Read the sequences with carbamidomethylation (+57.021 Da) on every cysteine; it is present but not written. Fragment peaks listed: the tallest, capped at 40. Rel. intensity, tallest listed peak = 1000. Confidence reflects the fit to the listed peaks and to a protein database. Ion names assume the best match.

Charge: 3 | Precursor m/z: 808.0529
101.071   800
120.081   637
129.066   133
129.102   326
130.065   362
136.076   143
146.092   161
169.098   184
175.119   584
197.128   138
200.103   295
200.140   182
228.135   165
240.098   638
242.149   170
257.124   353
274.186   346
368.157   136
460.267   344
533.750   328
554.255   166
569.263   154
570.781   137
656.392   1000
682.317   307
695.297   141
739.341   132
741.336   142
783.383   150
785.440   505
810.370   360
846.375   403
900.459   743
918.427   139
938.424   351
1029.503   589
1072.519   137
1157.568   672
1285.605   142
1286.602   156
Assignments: {"y5": 656.392, "immonium Q": 101.071, "y7": 900.459, "y9": 1157.568, "y8": 1029.503, "y1": 175.119, "y6": 785.440, "b7": 810.370, "internal QQ": 257.124, "b8": 938.424, "y2": 274.186, "y3": 460.267, "b6": 682.317, "internal QA": 200.103, "b2": 169.098, "b5": 554.255, "y10 M+1": 1286.602, "y10": 1285.605, "internal PV": 197.128, "y9-NH3 2+": 570.781, "internal PEQQQQ": 739.341}
Proposed peptide: APEQQQQQQAQQEDEPVWVR
Confidence: 99%
Mods: none
Elemental formula: C102H156N32O37
Calculated mass: 2421.1309 Da
Precursor mass error: +2.5 ppm
Bond coverage: 14 of 19
From protein: Uncharacterized protein (D9Q98_003559, A0A9D4TT15)
Neutral mass: 2421.137 Da

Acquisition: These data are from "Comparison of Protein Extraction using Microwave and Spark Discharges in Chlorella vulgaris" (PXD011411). The sample material stems from Chlorella vulgaris. Conditions of this sample: material: whole cells; treatment: spark discharge; extract: pellet; time: directly processed. Cleavage enzyme: trypsin. The instrument was Q Exactive, and the fragmentation method was HCD.